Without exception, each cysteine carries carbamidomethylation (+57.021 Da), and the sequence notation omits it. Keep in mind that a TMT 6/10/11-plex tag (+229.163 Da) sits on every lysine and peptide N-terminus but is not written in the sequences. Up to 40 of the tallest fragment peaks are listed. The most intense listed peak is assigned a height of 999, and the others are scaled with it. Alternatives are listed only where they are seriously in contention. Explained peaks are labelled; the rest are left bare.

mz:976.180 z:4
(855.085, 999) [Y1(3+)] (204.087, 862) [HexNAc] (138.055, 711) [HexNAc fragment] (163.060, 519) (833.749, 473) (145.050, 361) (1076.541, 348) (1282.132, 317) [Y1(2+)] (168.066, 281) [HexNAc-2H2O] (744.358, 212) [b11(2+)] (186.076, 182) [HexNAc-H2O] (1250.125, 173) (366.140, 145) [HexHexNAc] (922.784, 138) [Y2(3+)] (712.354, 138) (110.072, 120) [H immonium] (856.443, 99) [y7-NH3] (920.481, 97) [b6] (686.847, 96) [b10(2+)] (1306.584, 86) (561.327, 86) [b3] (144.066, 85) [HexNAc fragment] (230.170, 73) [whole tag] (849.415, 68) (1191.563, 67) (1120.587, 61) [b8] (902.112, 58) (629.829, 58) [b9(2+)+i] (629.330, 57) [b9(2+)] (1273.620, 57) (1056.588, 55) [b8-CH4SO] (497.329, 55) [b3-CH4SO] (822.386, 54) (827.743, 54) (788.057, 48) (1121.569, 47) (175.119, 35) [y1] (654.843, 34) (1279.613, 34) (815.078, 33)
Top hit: ALM[+15.9949]PFDSLHDDPCLLTN[+1540.5285]R selected as M+1 [90%]
PTMs: oxidation on M3 and an N-glycan of composition HexNAc2Hex7 on N17 | Calculated monoisotopic mass: 3899.6789 Da | Matched intensity: 65% | Cleavages seen: 7 of 17 | From protein: Myeloperoxidase (Mpo, P11247) | Protein's organism: Mus musculus | Measured neutral mass: 3900.691 Da (M+1 peak) | Residues the ladder does not order: A1-M3, P4-D6, S7-L8, P12-N17

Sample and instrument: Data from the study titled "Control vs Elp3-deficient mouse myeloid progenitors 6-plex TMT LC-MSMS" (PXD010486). Species sampled: Mus musculus. The sample: material: bone marrow myeloid progenitor cells (Lineage- Sca1- Kit+); genotypes mixed: control (Elp3 floxed) and Elp3-deficient (Elp3 floxed vav-iCre), 3 each. Digestion enzyme: trypsin. Measured on Q Exactive.